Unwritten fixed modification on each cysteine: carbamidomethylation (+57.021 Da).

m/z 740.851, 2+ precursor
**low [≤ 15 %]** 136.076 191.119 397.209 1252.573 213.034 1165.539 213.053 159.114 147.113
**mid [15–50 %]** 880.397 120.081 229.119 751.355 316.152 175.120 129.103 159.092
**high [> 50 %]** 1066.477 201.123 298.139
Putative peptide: DLSVWESTWAMR (firm)
Molecular formula: C66H97N17O20S; Theoretical neutral mass: 1479.6816 Da; Share of listed intensity explained: 80%; Order not fixed by the main ion series: D1-L2, S7-M11
Annotated peaks: 159.092 -> Imm-W, 175.120 -> y1, 201.123 -> a2, 229.119 -> b2, 298.139 -> b3-H2O, 316.152 -> b3, 397.209 -> b4-H2O, 751.355 -> y6, 880.397 -> y7, 1066.477 -> y8, 1165.539 -> y9, 1252.573 -> y10

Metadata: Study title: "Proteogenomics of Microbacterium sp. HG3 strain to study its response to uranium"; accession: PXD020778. The biological material was derived from Microbacterium sp. The protein sample was treated with trypsin for digestion. Data were collected on Q Exactive HF.